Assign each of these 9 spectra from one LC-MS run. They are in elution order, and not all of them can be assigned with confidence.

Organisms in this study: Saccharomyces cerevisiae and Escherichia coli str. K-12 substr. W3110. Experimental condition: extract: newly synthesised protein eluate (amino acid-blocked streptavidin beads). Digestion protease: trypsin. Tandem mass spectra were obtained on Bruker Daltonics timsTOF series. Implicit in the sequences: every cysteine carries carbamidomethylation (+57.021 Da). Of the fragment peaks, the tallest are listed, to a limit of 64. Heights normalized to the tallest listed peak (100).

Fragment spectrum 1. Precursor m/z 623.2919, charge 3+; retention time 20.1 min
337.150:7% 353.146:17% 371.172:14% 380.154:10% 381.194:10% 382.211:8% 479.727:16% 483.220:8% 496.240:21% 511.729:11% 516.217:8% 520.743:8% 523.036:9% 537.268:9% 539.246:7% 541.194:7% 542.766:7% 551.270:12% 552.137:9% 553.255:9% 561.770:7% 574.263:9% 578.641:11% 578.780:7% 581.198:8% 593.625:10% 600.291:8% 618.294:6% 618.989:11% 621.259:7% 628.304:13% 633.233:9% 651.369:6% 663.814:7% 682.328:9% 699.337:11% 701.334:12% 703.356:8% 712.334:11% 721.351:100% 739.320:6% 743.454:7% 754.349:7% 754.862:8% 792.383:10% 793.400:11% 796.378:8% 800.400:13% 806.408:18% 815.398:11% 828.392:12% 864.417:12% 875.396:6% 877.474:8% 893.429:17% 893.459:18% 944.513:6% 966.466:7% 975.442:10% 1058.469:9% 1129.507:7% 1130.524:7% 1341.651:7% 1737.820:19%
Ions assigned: [(496.240, "y4"), (537.268, "y15+++"), (574.263, "b11++"), (628.304, "b6"), (699.337, "b7"), (721.351, "y6"), (754.862, "y14++"), (792.383, "y7"), (796.378, "y15-H2O++"), (828.392, "b8-H2O"), (893.429, "y8"), (975.442, "b9"), (1058.469, "b10-H2O"), (1129.507, "b11-H2O")]
Proposed sequence: EETGKT[Dehydrated]AFETAPQYEGK (15%); alternatively EETGKTAFE[Dehydrated]TAPQYEGK (10%); alternatively EET[Dehydrated]GKTAFETAPQYEGK (5%)
Neutral mass: 1866.854 Da

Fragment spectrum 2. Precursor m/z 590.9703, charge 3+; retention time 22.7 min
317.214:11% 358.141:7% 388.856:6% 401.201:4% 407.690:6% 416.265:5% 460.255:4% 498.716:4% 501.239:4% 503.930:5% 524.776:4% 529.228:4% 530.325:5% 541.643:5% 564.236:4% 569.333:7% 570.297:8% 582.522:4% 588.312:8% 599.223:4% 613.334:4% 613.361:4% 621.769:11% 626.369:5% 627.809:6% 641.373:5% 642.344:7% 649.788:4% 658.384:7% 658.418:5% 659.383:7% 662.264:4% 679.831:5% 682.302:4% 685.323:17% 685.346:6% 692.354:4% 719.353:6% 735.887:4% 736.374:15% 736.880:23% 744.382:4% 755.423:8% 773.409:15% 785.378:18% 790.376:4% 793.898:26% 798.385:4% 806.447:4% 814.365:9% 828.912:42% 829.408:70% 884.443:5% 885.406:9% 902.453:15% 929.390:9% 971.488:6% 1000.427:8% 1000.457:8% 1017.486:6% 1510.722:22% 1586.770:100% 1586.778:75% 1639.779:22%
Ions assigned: [(317.214, "y3"), (530.325, "y5"), (569.333, "b5"), (626.369, "b6"), (641.373, "y6-NH3"), (658.384, "y6"), (679.831, "y12++"), (736.374, "y13++"), (736.880, "y13++ iso1"), (773.409, "y7"), (785.378, "y14-NH3++"), (793.898, "y14++"), (829.408, "y15++"), (884.443, "y8-H2O"), (902.453, "y8"), (1000.457, "y9-NH3"), (1017.486, "y9"), (1586.778, "y14"), (1639.779, "y15-H2O")]
Proposed sequence: LADLRGQN[Deamidated]EDQNVGIK (98%)
Mods: deamidation on N8
Matched intensity: 46%
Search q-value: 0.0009
Protein's organism: Escherichia coli
Neutral mass: 1769.889 Da
Residues the ladder does not order: N12-V13, G14-K16

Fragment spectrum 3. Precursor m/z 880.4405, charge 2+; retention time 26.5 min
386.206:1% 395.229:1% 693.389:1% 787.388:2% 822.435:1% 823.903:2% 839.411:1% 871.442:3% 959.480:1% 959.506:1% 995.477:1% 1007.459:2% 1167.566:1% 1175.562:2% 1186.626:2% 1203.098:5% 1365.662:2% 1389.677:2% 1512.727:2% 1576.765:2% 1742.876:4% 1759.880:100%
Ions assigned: [(395.229, "y3"), (693.389, "y6"), (822.435, "y7"), (823.903, "y15++"), (871.442, "parent-H2O++"), (959.506, "y8"), (1175.562, "y10"), (1365.662, "b13"), (1389.677, "y12"), (1512.727, "b14"), (1759.880, "parent")]
Proposed sequence: LAGETLSEHEVAQFKT (90%)
Mods: none
Matched intensity: 84%
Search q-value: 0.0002
Protein's organism: Escherichia coli
Neutral mass: 1758.866 Da
Residues the ladder does not order: A2-E4, T5-L6, S7-E8, V11-Q13, K15-T16

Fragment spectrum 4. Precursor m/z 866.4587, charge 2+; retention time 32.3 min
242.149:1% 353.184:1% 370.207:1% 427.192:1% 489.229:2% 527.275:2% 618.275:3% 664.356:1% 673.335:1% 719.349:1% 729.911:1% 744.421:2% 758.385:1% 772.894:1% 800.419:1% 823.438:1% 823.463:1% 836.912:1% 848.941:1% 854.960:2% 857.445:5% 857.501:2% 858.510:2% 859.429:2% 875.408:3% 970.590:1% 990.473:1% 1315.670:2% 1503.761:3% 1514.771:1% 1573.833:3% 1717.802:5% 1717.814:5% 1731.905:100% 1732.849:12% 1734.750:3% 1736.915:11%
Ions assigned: [(489.229, "b5"), (618.275, "b6"), (729.911, "y14++"), (744.421, "y7"), (857.445, "parent-H2O++"), (857.501, "y8"), (875.408, "b9"), (970.590, "y9"), (1514.771, "b15"), (1573.833, "y15"), (1731.905, "parent")]
Proposed sequence: GTDSKESGIIQGDLIAK (90%)
Mods: none
Matched intensity: 65%
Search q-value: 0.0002
Protein's organism: Escherichia coli
Neutral mass: 1730.903 Da
Residues the ladder does not order: G1-T2, S4-K5, S7-G8, Q11-I15, A16-K17

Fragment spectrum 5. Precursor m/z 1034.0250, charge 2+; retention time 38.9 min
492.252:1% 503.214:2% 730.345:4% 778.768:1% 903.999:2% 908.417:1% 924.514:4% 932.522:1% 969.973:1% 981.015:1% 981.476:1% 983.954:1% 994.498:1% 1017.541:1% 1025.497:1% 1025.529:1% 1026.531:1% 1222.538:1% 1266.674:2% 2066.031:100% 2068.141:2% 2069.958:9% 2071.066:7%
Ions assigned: [(503.214, "b4"), (730.345, "b6"), (903.999, "y15++"), (924.514, "y7"), (1025.529, "parent-NH3++"), (1266.674, "y10")]
Proposed sequence: MELENIALNDPYFIEKK (90%)
Mods: none
Matched intensity: 10%
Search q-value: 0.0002
Protein's organism: Escherichia coli
Neutral mass: 2066.035 Da
Residues the ladder does not order: M1-E2, L3-E4, N5-I6, L8-D10, P11-K17

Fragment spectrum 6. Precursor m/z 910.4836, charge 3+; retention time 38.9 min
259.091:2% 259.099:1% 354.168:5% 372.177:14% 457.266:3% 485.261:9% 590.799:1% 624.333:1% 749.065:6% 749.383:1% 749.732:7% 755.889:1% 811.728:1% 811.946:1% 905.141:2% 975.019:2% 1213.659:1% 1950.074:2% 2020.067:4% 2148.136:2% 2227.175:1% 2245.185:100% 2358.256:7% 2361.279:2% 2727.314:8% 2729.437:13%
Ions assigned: [(259.091, "b2"), (354.168, "b3-H2O"), (372.177, "b3"), (457.266, "a4"), (485.261, "b4"), (590.799, "y10++"), (624.333, "PQADLV internal"), (975.019, "y17++"), (2020.067, "y18"), (2148.136, "y19"), (2227.175, "y20-H2O"), (2245.185, "y20"), (2358.256, "y21"), (2729.437, "parent")]
Proposed sequence: EELIPQADLVINLTPDKQHSDVVR (90%)
Mods: none
Matched intensity: 82%
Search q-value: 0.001
Protein's organism: Escherichia coli
Neutral mass: 2728.429 Da
Residues the ladder does not order: D8-T14, P15-R24

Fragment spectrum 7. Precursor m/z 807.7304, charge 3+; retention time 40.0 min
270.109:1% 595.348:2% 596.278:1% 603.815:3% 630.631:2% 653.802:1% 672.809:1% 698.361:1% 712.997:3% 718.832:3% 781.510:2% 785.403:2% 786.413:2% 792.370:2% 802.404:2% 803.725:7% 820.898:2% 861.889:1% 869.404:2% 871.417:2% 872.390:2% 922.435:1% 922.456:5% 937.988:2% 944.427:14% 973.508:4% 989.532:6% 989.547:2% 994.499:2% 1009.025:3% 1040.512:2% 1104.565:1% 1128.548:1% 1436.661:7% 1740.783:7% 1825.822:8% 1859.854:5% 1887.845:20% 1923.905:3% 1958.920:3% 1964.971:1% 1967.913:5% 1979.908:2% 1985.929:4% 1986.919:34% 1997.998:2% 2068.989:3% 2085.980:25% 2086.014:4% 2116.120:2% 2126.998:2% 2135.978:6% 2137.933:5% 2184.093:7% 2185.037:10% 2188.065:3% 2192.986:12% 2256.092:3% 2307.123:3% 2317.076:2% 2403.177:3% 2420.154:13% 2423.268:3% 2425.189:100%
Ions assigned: [(861.889, "b15-H2O++"), (944.427, "b16++"), (1128.548, "b20++"), (1740.783, "b15"), (1859.854, "a16"), (1887.845, "b16"), (1958.920, "a17"), (1986.919, "b17"), (2085.980, "b18"), (2185.037, "b19"), (2256.092, "b20")]
Proposed sequence: ITCHTQQKEALEDADFVVVAF (45%)
Neutral mass: 2420.169 Da

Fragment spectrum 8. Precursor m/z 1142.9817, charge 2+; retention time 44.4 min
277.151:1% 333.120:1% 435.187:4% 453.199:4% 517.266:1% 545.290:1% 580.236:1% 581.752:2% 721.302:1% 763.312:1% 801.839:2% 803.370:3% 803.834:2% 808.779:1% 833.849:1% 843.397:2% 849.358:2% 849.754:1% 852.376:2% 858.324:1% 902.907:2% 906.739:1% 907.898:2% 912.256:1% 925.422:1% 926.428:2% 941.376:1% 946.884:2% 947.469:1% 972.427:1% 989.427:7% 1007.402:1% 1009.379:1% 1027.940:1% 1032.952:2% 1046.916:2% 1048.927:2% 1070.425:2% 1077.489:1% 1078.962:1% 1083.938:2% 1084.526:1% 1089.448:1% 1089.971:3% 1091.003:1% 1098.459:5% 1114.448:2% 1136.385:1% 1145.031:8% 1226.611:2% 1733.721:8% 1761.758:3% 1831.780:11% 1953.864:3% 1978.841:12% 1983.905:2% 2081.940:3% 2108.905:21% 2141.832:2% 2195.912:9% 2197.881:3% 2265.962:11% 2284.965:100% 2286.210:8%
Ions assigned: [(435.187, "y4-H2O"), (453.199, "y4"), (907.898, "b17-H2O++"), (972.427, "b9"), (1032.952, "y19-H2O++"), (1098.459, "b20++"), (1733.721, "b16"), (1953.864, "y18"), (2108.905, "b19"), (2195.912, "b20")]
Proposed sequence: MAEEFGLHGGMEVTDEVFESA (75%)
Neutral mass: 2283.949 Da

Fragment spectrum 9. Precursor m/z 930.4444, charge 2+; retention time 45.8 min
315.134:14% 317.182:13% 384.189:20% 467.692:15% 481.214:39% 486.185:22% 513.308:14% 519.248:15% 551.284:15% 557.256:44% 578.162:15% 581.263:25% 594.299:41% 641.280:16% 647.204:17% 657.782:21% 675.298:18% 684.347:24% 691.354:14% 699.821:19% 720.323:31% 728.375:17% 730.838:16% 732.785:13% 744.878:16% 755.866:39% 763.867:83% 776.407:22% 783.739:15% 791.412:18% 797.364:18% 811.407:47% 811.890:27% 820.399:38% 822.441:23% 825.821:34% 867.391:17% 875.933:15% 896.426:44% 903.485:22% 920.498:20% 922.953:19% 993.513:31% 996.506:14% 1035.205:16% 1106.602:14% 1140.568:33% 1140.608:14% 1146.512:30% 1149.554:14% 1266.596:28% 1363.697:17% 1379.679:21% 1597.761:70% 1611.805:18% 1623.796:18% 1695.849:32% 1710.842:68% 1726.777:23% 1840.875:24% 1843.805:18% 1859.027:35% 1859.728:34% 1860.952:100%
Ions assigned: [(481.214, "y4"), (557.256, "b5"), (594.299, "y5"), (720.323, "b6"), (763.867, "b13++"), (811.407, "b14-H2O++"), (811.890, "b14-NH3++"), (820.399, "b14++"), (867.391, "b7"), (993.513, "y9"), (1140.568, "y10"), (1266.596, "b11"), (1379.679, "b12"), (1710.842, "b15")]
Proposed sequence: IGEQEYFDKGVLM[Oxidation]IAM (98%)
Mods: oxidation on M13
Matched intensity: 33%
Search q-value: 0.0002
Protein's organism: Escherichia coli
Neutral mass: 1858.874 Da
Residues the ladder does not order: I1-E5, D8-V11